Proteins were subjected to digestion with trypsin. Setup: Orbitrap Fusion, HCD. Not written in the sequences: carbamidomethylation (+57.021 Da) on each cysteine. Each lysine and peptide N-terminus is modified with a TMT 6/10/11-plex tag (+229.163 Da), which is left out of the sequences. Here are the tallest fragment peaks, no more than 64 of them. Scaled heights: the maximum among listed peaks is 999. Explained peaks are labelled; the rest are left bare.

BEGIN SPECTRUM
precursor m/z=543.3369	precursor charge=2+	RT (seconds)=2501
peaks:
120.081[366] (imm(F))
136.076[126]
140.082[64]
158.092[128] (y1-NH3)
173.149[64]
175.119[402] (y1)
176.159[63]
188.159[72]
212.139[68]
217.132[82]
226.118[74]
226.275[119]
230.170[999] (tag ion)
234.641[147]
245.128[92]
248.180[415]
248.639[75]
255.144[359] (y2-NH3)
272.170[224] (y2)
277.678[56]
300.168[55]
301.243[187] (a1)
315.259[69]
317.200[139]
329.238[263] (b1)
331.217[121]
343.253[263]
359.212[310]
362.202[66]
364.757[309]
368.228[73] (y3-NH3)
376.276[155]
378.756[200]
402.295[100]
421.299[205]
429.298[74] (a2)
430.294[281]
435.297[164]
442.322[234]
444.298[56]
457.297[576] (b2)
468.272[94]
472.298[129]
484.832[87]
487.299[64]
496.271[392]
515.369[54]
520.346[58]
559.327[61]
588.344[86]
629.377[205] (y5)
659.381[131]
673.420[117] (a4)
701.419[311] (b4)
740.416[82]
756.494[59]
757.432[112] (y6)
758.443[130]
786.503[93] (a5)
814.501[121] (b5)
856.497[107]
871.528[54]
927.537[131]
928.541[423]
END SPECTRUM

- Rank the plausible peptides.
  VQPFLPR
Reliability: firm, 98%
Runners-up: none close

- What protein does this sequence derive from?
  ATP-dependent RNA helicase DDX51 (DDX51, Q8N8A6), residues 174 to 180.

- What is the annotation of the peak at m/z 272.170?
  The annotation at m/z 272.170 is y2, which stands for the last 2 residues (PR), charge 1+.

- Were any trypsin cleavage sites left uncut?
  Zero.